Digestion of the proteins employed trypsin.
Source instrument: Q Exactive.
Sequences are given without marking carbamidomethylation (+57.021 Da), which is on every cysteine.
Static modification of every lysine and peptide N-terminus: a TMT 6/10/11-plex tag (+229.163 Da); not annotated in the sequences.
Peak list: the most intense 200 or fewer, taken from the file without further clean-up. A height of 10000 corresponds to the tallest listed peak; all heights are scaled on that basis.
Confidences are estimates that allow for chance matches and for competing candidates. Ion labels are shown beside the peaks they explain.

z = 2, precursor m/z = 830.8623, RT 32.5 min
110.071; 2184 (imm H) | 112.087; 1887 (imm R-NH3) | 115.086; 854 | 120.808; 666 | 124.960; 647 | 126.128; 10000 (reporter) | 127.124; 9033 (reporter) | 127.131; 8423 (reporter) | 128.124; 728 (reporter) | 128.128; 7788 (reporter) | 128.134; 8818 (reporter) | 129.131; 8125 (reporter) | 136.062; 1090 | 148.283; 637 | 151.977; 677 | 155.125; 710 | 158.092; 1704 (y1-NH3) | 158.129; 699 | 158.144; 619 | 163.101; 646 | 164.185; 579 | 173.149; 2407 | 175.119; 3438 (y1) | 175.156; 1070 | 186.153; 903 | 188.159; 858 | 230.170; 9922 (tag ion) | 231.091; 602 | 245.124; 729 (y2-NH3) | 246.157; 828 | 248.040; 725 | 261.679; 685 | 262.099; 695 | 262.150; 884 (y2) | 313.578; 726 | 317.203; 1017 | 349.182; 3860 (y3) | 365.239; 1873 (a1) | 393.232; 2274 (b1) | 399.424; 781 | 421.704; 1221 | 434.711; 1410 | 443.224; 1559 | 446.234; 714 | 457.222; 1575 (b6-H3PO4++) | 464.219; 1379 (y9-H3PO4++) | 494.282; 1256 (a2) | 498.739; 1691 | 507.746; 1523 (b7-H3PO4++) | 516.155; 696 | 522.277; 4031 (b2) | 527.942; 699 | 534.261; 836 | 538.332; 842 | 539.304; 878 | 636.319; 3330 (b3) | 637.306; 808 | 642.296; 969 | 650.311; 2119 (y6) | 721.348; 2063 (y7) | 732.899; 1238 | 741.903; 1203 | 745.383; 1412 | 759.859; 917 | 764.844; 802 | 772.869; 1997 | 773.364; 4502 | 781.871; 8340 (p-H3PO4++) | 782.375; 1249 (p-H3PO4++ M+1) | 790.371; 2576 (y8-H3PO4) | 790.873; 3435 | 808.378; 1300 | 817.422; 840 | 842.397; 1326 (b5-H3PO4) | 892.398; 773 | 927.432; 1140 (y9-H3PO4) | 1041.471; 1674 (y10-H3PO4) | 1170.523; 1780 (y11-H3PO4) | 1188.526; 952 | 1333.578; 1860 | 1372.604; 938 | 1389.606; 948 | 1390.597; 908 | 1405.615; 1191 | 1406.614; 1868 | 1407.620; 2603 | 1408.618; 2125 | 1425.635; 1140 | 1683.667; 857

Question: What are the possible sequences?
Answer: YENHS[+79.9663]ATAESSR 0.99

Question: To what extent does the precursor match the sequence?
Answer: The m/z should be 830.8619 in theory, so the error is +0.5 ppm.

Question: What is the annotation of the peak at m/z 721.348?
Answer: For m/z 721.348, the assignment is y7: the last 7 residues (ATAESSR), charge 1+.

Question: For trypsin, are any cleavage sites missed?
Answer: Missed cleavages: none.

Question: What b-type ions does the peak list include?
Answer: b1, b2 and b3.